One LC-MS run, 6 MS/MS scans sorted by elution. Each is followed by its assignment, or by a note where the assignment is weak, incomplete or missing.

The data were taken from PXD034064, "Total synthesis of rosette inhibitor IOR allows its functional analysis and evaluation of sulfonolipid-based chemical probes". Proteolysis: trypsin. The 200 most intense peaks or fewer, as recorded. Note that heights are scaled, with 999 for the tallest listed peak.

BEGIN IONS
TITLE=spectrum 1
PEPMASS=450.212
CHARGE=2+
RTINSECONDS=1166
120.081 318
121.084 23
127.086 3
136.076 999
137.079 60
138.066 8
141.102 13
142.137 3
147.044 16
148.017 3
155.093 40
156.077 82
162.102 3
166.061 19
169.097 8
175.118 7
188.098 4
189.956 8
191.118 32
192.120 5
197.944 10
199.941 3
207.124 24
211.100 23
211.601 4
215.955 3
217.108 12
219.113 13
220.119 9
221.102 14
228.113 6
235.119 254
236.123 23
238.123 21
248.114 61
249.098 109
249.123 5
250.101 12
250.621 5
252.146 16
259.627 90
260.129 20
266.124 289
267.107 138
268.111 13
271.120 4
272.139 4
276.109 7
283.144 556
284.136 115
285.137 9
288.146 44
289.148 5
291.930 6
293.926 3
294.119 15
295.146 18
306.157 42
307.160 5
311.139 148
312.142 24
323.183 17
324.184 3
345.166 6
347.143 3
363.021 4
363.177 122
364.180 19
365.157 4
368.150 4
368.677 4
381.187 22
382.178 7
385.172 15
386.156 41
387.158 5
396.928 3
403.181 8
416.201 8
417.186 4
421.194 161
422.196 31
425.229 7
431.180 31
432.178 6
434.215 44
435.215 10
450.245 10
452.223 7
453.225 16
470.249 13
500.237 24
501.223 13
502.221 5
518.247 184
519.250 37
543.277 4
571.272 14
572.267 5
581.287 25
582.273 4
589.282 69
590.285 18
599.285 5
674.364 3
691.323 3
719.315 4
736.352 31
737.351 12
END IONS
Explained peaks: none
Interpretation: no confident match

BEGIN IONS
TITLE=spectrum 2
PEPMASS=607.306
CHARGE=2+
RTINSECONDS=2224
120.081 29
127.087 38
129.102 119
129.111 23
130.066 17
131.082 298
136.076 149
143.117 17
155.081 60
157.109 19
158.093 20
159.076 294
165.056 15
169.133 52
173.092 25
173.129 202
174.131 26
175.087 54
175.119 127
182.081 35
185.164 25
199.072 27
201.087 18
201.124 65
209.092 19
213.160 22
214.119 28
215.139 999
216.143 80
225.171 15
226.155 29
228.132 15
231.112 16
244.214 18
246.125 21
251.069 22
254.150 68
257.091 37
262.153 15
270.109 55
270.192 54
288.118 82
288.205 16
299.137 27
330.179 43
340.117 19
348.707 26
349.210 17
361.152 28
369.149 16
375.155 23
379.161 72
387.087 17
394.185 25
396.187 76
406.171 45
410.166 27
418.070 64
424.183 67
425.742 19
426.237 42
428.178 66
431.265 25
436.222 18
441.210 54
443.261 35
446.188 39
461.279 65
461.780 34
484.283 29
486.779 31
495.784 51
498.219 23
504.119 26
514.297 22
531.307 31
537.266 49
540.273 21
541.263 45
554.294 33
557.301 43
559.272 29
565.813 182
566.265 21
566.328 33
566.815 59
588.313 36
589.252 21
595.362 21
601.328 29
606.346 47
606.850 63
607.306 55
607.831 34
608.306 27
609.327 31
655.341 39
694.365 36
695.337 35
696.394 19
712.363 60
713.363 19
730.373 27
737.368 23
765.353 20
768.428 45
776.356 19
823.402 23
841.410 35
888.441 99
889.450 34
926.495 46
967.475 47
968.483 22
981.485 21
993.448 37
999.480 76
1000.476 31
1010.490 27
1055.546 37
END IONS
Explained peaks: none
Interpretation: no confident match

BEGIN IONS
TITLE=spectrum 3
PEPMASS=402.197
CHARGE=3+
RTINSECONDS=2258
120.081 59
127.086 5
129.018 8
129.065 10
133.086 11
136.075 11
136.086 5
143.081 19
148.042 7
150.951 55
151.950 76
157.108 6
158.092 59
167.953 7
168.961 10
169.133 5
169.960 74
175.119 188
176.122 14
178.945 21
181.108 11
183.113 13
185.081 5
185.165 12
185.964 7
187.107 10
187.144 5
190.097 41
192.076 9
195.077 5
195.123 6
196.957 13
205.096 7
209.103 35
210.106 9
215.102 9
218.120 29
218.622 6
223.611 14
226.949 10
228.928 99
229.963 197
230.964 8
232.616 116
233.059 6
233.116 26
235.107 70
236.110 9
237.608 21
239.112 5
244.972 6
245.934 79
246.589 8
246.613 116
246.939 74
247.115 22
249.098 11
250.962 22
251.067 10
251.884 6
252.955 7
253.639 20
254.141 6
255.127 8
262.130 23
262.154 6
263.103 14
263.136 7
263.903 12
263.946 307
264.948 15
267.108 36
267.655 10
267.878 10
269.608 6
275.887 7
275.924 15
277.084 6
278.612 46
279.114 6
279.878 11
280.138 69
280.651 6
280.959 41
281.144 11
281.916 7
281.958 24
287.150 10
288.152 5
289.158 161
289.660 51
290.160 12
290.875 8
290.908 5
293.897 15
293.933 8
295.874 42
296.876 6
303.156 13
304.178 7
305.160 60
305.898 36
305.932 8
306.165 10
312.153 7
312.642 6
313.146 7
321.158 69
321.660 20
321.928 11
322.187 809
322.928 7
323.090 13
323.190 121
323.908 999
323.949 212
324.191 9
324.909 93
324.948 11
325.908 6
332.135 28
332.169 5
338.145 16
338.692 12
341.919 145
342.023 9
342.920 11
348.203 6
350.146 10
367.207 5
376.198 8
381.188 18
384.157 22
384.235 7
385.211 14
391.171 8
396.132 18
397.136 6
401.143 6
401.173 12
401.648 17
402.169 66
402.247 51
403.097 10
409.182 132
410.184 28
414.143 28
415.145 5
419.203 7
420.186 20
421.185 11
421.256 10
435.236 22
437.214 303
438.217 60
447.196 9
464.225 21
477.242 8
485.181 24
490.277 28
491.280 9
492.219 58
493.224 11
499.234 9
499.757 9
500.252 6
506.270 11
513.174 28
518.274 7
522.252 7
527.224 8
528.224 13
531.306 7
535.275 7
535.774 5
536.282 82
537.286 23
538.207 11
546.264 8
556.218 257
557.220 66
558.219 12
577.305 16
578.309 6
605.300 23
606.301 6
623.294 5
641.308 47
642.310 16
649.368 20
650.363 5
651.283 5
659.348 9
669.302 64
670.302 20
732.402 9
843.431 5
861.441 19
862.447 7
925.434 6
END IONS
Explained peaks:
- 175.119: y1 +R
- 322.187: y2 +F
- 437.214: y3 +D
- 536.282: y4 +V
- 649.368: y5 +I
- 143.081: b2 +AA
- 280.138: b3 +H
- 409.182: b4 +E
- 205.096: b4^2
- 556.218: b5 +M(+15.99)
- 278.612: b5^2
- 669.302: b6 +I
- 157.108: y1-H2O
- 158.092: y1-NH3
- 304.178: y2-H2O
- 305.160: y2-NH3
- 419.203: y3-H2O
- 420.186: y3-NH3
- 518.274: y4-H2O
- 732.402: y6-CH4SO
- 861.441: y7-CH4SO
- 262.130: b3-H2O
- 391.171: b4-H2O
- 492.219: b5-CH4SO
- 538.207: b5-H2O
- 269.608: b5-H2O^2
- 605.300: b6-CH4SO
- 381.188: a4
- 528.224: a5
- 641.308: a6
- 338.145: internal AHE
- 396.132: internal HEM(+15.99)-H2O
- 414.143: internal HEM(+15.99)
- 485.181: internal AHEM(+15.99)
- 527.224: internal HEM(+15.99)I
- 120.081: imm F
- 176.122: y1 M+1
- 263.136: b3-H2O M+1
- 279.114: b5^2 M+1
- 281.144: b3 M+1
- 306.165: y2-NH3 M+1
- 323.190: y2 M+1
- 324.191: y2 M+2
- 397.136: internal HEM(+15.99)-H2O M+1
- 410.184: b4 M+1
- 415.145: internal HEM(+15.99) M+1
- 421.185: y3-NH3 M+1
- 438.217: y3 M+1
- 493.224: b5-CH4SO M+1
- 537.286: y4 M+1
- 557.220: b5 M+1
- 558.219: b5 M+2
- 606.301: b6-CH4SO M+1
- 642.310: a6 M+1
- 670.302: b6 M+1
- 862.447: y7-CH4SO M+1
Interpretation: AAHEM(+15.99)IVDFR - very high
PTMs: oxidation on M5; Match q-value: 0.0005; Protein: Glycine dehydrogenase (decarboxylating) (gcvP, A0A918PVK1); Taxon: Echinicola pacifica

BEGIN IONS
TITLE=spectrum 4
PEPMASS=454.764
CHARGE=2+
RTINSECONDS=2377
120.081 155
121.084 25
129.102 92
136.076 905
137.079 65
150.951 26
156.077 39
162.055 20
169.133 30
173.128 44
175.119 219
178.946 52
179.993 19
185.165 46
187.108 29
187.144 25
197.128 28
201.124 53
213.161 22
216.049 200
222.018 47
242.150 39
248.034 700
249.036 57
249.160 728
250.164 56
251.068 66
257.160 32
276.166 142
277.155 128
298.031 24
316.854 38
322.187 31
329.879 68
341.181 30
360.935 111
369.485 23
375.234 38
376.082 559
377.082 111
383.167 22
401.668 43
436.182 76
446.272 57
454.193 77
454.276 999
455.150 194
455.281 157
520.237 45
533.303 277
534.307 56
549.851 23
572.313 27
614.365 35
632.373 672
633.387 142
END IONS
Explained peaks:
- 175.119: y1 +R
- 375.234: y3 +TV
- 446.272: y4 +A
- 533.303: y5 +S
- 632.373: y6 +V
- 277.155: b2 +YI
- 257.160: y2-NH3
- 614.365: y6-H2O
- 249.160: a2
- 173.128: internal TV-CO
- 185.165: internal IV-CO
- 187.108: internal VS
- 201.124: internal TV
- 213.161: internal IV
- 136.076: imm Y
- 137.079: imm Y M+1
- 250.164: a2 M+1
- 534.307: y5 M+1
Interpretation: YIVSATVR - high
PTMs: none; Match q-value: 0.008; Protein: SusC/RagA family TonB-linked outer membrane protein (GCM10007049_15520, A0A918PVP0); Taxon: Echinicola pacifica

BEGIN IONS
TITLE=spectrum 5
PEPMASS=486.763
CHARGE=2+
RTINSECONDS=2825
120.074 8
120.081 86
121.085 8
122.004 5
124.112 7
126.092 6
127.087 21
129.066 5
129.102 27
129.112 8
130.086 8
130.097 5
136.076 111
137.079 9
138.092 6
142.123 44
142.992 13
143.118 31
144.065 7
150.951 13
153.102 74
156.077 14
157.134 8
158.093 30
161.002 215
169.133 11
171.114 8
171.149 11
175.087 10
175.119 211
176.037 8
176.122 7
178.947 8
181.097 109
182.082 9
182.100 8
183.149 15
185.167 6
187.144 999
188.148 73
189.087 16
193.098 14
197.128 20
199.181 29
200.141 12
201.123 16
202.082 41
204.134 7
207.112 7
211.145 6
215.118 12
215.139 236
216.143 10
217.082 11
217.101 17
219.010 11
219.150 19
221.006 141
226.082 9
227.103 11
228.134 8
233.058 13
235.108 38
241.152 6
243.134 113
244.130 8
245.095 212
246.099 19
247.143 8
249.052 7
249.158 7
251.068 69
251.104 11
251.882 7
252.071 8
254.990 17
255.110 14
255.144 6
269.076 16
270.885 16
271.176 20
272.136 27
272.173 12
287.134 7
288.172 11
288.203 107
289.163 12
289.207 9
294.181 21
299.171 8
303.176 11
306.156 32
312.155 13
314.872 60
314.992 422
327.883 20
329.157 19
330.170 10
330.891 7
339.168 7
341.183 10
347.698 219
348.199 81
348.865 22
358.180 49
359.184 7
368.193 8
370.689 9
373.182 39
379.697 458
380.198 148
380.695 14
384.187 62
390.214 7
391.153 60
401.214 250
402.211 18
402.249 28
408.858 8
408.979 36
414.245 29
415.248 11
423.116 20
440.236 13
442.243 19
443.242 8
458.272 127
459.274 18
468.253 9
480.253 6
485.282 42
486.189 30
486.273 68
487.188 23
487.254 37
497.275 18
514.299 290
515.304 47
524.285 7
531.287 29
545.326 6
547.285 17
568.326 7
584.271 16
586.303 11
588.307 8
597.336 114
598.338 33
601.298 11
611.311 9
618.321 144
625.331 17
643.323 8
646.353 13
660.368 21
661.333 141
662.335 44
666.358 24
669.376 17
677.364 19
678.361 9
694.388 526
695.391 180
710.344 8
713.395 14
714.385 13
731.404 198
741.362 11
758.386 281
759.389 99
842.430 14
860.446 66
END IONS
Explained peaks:
- 175.119: y1 +R
- 401.214: y3 +PE
- 514.299: y4 +L
- 661.333: y5 +M(+15.99)
- 758.386: y6 +P
- 379.697: y6^2
- 215.139: b2 +TI
- 158.093: y1-NH3
- 287.134: y2-NH3
- 384.187: y3-NH3
- 497.275: y4-NH3
- 597.336: y5-CH4SO
- 643.323: y5-H2O
- 694.388: y6-CH4SO
- 741.362: y6-NH3
- 347.698: y6-CH4SO^2
- 370.689: y6-H2O^2
- 197.128: b2-H2O
- 294.181: b3-H2O
- 187.144: a2
- 183.149: internal IP-CO
- 211.145: internal IP
- 217.101: internal PM(+15.99)-CO
- 227.103: internal PE
- 245.095: internal PM(+15.99)
- 358.180: internal IPM(+15.99)
- 584.271: internal PM(+15.99)LPE
- 129.112: imm R
- 176.122: y1 M+1
- 188.148: a2 M+1
- 216.143: b2 M+1
- 246.099: internal PM(+15.99) M+1
- 348.199: y6-CH4SO^2 M+1
- 359.184: internal IPM(+15.99) M+1
- 380.198: y6^2 M+1
- 515.304: y4 M+1
- 598.338: y5-CH4SO M+1
- 662.335: y5 M+1
- 695.391: y6-CH4SO M+1
- 759.389: y6 M+1
Interpretation: TIPM(+15.99)LPER - high
PTMs: oxidation on M4; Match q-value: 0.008

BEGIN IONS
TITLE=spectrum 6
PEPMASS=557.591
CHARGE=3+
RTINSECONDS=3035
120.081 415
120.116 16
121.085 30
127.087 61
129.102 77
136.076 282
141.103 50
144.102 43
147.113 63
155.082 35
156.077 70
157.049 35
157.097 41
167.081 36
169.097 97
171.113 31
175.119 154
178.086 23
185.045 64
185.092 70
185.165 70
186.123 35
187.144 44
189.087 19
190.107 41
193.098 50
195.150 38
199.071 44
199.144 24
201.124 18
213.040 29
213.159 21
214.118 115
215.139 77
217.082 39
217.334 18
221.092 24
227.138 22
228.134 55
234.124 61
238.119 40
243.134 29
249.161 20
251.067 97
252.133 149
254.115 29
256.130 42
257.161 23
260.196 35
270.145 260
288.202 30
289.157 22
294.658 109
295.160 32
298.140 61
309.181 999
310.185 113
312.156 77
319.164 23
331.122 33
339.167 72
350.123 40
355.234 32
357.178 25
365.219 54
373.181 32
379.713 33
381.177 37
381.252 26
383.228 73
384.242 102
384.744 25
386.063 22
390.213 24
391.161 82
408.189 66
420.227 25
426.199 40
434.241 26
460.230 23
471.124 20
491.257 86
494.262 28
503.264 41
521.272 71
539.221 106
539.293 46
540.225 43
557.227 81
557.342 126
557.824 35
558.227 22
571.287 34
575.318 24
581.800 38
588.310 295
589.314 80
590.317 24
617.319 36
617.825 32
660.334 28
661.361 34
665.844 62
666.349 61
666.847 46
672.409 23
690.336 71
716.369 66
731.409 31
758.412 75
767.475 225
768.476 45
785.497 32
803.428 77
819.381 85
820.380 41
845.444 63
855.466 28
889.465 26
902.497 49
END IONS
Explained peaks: none
Interpretation: no confident match